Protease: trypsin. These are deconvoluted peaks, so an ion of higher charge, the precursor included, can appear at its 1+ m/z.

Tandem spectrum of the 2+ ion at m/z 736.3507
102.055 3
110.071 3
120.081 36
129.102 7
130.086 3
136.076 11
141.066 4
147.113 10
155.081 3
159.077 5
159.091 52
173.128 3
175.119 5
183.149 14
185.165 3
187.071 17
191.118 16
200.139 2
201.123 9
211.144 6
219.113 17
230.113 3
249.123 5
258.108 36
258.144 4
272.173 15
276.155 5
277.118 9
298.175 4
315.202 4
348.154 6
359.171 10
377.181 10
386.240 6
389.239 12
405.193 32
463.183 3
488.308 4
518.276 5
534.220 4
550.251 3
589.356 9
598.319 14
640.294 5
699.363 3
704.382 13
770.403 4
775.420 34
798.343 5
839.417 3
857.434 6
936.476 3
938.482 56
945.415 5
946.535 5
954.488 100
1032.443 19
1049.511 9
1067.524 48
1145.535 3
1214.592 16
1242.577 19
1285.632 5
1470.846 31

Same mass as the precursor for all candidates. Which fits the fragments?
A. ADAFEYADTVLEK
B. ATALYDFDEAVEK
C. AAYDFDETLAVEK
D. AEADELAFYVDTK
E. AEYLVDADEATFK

Option A. Compare the matched b and y ions: 14 for A, 2 for B, 2 for C, 1 for D and 1 for E.

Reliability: firm, 99%
Ions assigned: 938.482 y_8 | 1067.524 y_9 | 258.108 b_3 | 120.081 Imm-F | 775.420 y_7 | 187.071 b_2 | 219.113 int(AF) | 1214.592 y_10 | 191.118 int(AF-CO) | 704.382 y_6 | 389.239 y_3 | 136.076 Imm-Y | 147.113 y_1 | 1049.511 y_9-H2O | 277.118 int(FE) | 201.123 int(TV) | 589.356 y_5 | 129.102 y_1-H2O | 348.154 int(AFE) | 249.123 int(FE-CO) | 276.155 y_2 | 159.077 a_2 | 1285.632 y_11 | 258.144 y_2-H2O | 488.308 y_4 | 534.220 b_5 | 463.183 int(DAFE) | 102.055 Imm-E | 230.113 a_3 | 173.128 int(TV-CO) | 130.086 y_1-NH3